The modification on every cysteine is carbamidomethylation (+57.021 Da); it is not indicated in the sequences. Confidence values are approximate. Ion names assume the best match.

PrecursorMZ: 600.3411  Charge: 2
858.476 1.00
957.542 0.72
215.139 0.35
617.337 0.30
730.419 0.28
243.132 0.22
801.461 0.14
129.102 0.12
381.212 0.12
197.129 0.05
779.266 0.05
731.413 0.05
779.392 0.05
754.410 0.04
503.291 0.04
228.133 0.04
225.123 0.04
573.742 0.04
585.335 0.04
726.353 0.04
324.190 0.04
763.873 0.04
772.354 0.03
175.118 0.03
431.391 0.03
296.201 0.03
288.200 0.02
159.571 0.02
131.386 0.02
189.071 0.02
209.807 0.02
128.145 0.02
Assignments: [(858.476, "y8"), (957.542, "y9"), (215.139, "a2"), (617.337, "y5"), (730.419, "y6"), (243.132, "b2"), (801.461, "y7"), (381.212, "b4-H2O"), (503.291, "y4"), (228.133, "internal-LN"), (225.123, "b2-H2O"), (324.190, "b3-H2O"), (175.118, "y1"), (288.200, "y2")]
Candidate peptides:
1. EIVGALNSQIR, probability 99%
Chemical formula: C51H90N16O17
Precursor mass error: +0.6 ppm
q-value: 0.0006
Species: Paramecium tetraurelia
Measured neutral mass: 1198.668 Da
Residues the ladder does not order: E1-I2, S8-Q9

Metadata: This sample is of Paramecium tetraurelia origin. Digestion: trypsin. Spectra were acquired on timsTOF Pro 2.